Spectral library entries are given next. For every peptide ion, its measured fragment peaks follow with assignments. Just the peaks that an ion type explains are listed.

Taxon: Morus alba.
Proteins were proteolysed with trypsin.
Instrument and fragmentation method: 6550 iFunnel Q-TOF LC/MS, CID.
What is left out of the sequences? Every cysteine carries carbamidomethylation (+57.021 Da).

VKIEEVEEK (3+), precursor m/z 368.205
72.080 999 Imm-V
84.044 190 Imm-E-H2O
84.079 90 Imm-K-NH3
86.096 228 Imm-L/I
129.101 296 y1-H2O
147.111 103 y1
235.649 75 b4++
243.135 44 int. IE
252.641 73 y4++
276.155 154 y2
362.200 281 precursor-H2O+++
387.188 234 y3-H2O
405.198 248 y3
429.212 66 y7-H2O++
438.221 53 y7++
493.763 175 y8-NH3++
502.266 349 y8++
504.264 98 y4
599.339 128 b5
615.296 44 y5-H2O
875.440 69 y7
Probability: 0.99

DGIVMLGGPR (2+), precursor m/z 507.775
70.062 116 Imm-P
72.080 69 Imm-V
86.096 999 Imm-L/I
104.050 63 Imm-M
213.161 86 int. IV
258.149 103 a3
272.169 38 y2
286.140 490 b3
329.190 54 y3
365.208 136 y7++
385.203 82 b4
386.213 219 y4
499.301 224 y5
516.248 80 b5
629.338 132 b6
630.337 307 y6
729.411 459 y7
Probability: 0.99

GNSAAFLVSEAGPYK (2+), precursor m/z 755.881
86.096 221 Imm-L/I
120.079 225 Imm-F
143.081 256 int. AA
172.070 351 b2
312.128 276 b4-H2O
330.138 584 b4
384.146 430 b5-NH3
401.177 285 b5
407.227 225 y3
464.245 409 y4
531.220 582 b6-NH3
535.286 279 y5
644.304 200 b7-NH3
661.334 333 b7
664.334 653 y6
751.355 999 y7
850.438 521 y8
963.512 775 y9
1110.580 743 y10
1181.616 302 y11
1339.681 228 y13
Probability: 0.99

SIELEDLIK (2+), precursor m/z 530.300
86.096 532 Imm-L/I
147.110 162 y1
173.128 999 a2
201.122 416 b2
330.159 215 b3
373.281 95 y3
430.241 124 y7++
471.239 105 int. LEDL
599.332 106 y5-H2O
617.340 109 y5
730.434 177 y6
859.470 585 y7
Probability: 0.98